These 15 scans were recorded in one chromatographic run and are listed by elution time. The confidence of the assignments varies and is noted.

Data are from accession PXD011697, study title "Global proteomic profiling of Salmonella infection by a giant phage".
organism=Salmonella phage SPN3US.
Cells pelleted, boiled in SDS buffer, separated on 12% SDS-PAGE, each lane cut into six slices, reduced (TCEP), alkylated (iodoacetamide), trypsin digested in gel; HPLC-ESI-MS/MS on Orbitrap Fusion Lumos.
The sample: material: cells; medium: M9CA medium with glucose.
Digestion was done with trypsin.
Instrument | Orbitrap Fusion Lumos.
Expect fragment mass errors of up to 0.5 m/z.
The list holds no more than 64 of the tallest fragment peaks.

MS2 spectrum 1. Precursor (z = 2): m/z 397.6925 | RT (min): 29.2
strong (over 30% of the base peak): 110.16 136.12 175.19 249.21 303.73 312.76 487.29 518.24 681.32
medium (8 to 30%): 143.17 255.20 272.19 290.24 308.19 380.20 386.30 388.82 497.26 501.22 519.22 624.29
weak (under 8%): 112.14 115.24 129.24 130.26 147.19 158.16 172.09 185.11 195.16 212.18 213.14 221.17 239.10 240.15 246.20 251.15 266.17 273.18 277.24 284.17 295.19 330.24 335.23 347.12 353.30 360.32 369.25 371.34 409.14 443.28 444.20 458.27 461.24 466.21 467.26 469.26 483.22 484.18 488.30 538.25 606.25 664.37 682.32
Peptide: LYGNGDR 98%
Monoisotopic mass: 793.3719 Da
Cleavages seen: 6 of 6
Residues whose order the peaks leave open: none
Annotated peaks: imm. Y at 136.12, y1-NH3 at 158.16, y1 at 175.19, a2 at 249.21, y2-H2O at 272.19, b2 at 277.24, y2 at 290.24, y3 at 347.12, parent-H2O²⁺ at 388.82, y4-H2O at 443.28, y4-NH3 at 444.20, y4 at 461.24, b5-H2O at 487.29, y5-NH3 at 501.22, y5 at 518.24, y5+i at 519.22, y6 at 681.32, y6+i at 682.32

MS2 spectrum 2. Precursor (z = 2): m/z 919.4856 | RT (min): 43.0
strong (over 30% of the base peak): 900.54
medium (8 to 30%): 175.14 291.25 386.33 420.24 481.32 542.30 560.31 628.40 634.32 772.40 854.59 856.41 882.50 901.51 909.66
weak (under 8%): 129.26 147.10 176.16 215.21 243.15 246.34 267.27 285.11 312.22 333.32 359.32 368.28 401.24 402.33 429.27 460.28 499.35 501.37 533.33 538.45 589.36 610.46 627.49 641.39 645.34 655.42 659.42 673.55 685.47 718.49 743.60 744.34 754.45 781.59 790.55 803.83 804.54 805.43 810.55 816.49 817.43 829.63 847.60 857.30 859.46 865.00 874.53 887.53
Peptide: no reliable match

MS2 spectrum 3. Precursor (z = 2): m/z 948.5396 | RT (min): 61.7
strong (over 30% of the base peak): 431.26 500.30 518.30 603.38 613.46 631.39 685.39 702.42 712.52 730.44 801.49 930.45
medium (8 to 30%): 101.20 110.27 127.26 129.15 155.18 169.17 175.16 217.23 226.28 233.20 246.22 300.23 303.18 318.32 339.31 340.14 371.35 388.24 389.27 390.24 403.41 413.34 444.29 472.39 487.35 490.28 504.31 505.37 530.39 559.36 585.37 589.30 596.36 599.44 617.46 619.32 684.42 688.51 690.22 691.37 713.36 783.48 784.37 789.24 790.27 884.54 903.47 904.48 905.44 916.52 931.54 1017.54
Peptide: unknown

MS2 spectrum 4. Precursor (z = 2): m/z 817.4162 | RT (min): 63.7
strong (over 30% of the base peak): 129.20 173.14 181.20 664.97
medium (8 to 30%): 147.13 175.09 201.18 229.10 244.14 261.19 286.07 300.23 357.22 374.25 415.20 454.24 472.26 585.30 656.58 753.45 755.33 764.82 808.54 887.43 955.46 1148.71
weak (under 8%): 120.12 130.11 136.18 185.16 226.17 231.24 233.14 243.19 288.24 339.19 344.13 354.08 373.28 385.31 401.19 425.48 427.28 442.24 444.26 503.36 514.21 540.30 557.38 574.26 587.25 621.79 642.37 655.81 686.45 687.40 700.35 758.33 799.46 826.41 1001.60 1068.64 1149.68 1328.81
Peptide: not identified

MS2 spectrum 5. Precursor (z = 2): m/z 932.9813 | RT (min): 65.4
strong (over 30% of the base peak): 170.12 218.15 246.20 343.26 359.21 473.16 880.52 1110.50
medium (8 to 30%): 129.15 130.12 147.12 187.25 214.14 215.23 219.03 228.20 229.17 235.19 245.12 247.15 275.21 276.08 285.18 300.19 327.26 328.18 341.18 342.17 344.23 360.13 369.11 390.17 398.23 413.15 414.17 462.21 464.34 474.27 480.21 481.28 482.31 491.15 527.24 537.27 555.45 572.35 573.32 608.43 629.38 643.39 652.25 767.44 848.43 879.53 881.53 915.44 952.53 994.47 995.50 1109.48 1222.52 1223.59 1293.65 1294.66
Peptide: no reliable match

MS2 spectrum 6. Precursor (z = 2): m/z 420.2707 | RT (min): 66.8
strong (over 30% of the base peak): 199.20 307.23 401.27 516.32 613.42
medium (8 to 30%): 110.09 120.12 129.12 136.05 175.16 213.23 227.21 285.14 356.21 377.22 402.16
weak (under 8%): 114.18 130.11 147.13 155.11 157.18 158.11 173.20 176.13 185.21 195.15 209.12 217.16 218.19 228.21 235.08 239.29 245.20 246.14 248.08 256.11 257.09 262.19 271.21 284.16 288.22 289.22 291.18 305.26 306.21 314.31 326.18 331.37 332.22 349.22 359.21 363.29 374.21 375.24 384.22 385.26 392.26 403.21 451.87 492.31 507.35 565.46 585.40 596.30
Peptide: LIPDILR 98%
Monoisotopic mass: 838.5276 Da
Cleavages seen: 5 of 6
Residues whose order the peaks leave open: none
Annotated peaks: y1-NH3 at 158.11, y1 at 175.16, a2 at 199.20, b2-H2O at 209.12, b2 at 227.21, y2-NH3 at 271.21, y2 at 288.22, b3-H2O at 306.21, y5²⁺ at 307.23, y3 at 401.27, y4 at 516.32, y5 at 613.42

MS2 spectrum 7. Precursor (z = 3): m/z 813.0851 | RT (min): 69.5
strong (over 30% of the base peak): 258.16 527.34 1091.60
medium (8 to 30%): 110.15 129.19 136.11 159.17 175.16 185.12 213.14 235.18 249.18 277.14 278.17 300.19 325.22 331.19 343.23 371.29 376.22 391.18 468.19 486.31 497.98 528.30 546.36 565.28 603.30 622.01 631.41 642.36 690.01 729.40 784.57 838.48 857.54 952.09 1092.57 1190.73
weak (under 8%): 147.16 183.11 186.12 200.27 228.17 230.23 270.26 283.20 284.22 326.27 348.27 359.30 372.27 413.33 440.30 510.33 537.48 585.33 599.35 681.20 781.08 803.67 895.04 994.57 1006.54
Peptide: unassigned

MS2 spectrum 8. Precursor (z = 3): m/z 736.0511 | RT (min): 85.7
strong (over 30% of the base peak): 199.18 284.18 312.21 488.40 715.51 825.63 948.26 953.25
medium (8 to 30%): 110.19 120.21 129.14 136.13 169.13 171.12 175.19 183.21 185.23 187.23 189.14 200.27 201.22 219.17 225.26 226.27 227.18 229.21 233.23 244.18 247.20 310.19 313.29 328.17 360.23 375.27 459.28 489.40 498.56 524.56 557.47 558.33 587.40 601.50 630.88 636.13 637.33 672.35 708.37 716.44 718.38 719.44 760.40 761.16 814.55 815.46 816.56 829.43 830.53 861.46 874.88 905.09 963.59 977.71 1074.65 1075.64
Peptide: no reliable match

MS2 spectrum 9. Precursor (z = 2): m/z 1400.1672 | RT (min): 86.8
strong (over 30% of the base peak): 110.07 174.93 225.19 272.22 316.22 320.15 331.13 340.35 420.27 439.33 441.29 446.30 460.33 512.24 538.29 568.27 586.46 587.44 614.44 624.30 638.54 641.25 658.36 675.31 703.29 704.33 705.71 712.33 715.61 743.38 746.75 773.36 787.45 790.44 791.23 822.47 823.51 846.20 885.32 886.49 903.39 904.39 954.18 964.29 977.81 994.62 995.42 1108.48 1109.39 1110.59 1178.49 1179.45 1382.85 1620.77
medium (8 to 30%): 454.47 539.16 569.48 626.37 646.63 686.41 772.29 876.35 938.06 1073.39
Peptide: none found

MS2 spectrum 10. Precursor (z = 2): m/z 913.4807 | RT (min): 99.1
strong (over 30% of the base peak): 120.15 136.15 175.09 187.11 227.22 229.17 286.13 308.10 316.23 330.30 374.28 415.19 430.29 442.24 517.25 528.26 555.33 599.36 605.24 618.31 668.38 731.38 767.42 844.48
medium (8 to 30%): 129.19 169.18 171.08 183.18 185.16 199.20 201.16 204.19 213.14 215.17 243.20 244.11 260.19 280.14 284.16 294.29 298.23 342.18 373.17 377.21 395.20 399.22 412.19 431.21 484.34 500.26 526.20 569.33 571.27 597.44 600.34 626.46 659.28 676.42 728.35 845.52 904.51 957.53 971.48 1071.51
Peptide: no reliable match

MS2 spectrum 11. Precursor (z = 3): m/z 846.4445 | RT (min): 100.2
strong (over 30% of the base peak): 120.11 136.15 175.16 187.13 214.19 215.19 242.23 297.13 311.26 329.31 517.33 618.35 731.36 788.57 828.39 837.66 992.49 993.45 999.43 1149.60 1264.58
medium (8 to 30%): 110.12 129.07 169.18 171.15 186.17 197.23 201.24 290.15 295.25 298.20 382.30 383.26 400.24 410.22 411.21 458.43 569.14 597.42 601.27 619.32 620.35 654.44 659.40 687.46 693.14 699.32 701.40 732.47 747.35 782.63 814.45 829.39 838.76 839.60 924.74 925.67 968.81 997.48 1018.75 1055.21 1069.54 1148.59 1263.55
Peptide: no reliable match

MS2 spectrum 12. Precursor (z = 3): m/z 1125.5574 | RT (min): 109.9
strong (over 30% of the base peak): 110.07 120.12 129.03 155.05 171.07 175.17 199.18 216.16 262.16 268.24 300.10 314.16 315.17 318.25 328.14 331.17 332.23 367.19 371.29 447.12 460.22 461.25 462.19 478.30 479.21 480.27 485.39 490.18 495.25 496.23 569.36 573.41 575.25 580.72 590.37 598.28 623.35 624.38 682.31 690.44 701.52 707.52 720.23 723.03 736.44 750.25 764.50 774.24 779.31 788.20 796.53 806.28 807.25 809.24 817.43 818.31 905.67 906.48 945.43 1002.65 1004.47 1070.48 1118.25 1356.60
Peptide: unassigned

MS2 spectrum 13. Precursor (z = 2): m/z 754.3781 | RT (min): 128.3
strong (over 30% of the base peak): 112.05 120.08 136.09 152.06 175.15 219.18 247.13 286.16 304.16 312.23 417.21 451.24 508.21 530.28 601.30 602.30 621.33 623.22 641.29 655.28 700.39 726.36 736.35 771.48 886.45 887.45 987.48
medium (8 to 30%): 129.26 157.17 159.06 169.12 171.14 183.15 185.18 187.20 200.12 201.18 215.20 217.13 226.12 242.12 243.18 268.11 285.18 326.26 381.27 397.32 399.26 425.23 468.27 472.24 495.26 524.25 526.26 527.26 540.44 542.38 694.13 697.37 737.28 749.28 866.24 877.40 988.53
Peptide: no peptide assigned

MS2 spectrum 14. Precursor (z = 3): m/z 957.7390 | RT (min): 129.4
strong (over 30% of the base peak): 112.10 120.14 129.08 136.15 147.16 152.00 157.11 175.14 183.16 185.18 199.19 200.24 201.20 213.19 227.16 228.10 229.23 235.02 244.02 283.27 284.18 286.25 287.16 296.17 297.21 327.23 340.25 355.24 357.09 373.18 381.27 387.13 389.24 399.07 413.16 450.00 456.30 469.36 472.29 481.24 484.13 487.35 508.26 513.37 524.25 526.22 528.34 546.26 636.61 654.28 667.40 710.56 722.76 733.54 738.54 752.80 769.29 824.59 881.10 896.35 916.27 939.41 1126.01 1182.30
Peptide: no peptide assigned

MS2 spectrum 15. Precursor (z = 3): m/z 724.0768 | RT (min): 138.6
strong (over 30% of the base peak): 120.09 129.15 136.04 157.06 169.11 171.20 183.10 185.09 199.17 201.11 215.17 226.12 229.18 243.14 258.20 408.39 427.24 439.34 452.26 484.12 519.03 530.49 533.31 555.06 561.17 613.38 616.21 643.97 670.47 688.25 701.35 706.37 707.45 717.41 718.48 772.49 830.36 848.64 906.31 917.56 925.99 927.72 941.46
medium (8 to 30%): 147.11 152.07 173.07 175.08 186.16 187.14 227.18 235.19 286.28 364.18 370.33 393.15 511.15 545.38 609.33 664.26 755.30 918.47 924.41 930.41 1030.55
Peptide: no reliable match